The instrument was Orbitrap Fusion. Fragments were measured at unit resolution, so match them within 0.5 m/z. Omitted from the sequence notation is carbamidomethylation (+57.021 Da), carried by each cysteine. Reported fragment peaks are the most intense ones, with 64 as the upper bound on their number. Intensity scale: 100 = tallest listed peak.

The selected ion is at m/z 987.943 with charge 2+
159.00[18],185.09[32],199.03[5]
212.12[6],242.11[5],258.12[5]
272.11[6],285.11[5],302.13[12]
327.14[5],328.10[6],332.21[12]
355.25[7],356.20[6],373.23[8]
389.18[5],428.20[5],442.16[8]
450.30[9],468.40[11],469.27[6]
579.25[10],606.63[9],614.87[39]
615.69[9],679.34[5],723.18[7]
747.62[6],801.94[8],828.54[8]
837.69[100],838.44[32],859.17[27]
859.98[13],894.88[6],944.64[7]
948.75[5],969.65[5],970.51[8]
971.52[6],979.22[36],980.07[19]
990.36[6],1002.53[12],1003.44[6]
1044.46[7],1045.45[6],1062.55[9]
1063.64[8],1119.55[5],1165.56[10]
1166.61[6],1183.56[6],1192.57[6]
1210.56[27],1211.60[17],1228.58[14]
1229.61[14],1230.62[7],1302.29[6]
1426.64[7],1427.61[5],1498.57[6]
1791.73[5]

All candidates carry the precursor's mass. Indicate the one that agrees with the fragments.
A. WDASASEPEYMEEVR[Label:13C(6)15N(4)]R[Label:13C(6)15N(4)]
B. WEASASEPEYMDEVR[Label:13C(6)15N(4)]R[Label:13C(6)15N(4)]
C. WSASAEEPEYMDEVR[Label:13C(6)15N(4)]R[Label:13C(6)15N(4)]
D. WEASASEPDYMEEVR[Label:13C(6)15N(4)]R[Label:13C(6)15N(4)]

A. Match counts for b and y ions: 14 for A, 4 for B, 4 for C and 5 for D.

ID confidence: confident, 99%
Identified fragments: y14++ 837.69; y9++ 614.87; parent-H2O++ 979.22; y1 185.09; y9-H2O 1210.56; y9 1228.58; b2 302.13; y7 1002.53; y4 579.25; y3 450.30; y13++ 801.94; b3 373.23; y14-H2O++ 828.54; b4-H2O 442.16; b3-H2O 355.25; y11-H2O 1426.64; y7 13C 1003.44; y15++ 894.88; y12-NH3 1498.57; y10++ 679.34; b2-NH3 285.11